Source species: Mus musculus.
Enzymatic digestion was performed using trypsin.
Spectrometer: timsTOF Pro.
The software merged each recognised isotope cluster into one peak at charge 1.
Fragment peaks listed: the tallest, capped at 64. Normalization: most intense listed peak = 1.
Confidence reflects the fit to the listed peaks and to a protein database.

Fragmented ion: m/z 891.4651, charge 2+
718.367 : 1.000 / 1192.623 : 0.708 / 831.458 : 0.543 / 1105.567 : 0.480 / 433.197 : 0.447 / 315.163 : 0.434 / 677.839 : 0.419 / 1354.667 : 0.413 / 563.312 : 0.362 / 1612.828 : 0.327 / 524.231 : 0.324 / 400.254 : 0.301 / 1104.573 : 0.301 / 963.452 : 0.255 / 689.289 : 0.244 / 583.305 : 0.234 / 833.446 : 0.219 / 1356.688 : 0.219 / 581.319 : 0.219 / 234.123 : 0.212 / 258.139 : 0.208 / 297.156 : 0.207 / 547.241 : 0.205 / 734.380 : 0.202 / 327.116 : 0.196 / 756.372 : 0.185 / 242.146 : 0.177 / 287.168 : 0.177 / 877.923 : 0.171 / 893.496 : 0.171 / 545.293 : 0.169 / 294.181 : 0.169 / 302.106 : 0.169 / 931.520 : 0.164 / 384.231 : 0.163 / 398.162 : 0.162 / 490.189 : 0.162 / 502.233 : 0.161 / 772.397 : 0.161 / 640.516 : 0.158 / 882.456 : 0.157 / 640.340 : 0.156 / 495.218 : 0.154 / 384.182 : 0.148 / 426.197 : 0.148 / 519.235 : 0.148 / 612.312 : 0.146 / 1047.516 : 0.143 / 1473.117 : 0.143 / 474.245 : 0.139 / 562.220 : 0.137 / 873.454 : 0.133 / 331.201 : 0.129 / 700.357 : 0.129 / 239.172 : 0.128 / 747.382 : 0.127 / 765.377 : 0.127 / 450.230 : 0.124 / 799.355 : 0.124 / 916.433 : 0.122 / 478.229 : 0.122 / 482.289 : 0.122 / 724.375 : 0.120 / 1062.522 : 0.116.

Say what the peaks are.
y2 at 294.181 | y5 at 581.319 | y6 at 718.367 | y7 at 831.458 | y10 at 1104.573 | y12 at 1354.667 | y12²⁺ at 677.839 | y13²⁺ at 734.380 | b3 at 258.139 | b4 at 315.163 | b8 at 765.377 | b4-H2O at 297.156 | b8-H2O at 747.382 | a4 at 287.168 | precursor-H2O²⁺ at 882.456

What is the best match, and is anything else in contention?
LGSGIYSSSVLHGMVFK (confidence 0.99)

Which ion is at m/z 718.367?
At m/z 718.367 the ion is y6, which denotes the last 6 residues (HGMVFK), charge 1+.

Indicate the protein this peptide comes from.
T-complex protein 1 subunit theta (Cct8, P42932), residues 208 to 224.